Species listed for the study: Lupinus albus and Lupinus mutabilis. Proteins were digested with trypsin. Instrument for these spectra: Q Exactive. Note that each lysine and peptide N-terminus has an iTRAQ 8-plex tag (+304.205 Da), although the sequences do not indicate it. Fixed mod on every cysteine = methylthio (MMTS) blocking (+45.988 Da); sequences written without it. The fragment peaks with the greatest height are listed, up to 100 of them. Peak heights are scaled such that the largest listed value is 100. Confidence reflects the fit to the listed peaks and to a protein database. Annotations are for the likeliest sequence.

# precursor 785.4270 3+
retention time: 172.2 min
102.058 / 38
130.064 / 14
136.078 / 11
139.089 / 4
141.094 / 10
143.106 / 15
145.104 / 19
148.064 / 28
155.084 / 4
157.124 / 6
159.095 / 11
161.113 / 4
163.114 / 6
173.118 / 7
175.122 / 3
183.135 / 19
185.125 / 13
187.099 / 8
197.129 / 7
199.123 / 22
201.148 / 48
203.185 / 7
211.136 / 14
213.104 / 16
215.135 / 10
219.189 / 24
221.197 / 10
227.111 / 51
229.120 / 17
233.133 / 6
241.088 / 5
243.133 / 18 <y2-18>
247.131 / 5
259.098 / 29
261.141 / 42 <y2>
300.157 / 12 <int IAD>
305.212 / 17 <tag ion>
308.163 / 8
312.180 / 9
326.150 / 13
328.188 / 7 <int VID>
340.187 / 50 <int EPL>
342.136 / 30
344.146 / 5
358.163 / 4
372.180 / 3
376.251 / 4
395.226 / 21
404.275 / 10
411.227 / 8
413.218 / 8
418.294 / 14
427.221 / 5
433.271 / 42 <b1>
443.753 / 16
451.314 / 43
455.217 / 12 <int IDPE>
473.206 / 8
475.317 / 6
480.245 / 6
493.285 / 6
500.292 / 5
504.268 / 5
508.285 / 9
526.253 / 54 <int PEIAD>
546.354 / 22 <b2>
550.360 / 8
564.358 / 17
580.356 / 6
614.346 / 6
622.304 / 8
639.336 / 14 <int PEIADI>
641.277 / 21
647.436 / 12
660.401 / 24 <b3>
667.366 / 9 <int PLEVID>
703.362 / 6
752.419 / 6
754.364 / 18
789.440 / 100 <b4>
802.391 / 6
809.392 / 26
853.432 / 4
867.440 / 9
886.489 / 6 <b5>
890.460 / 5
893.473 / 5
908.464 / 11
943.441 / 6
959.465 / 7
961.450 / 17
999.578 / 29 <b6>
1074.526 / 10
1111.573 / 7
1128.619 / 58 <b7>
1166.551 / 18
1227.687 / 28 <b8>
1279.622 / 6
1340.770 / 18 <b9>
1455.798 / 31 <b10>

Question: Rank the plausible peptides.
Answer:
1) QLNEPLEVIDPEIADIIE (confident, 99%)

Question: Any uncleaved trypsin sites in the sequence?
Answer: The peptide contains none.

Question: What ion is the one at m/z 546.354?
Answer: The annotation at m/z 546.354 is b2, which stands for the first 2 residues (QL), charge 1+.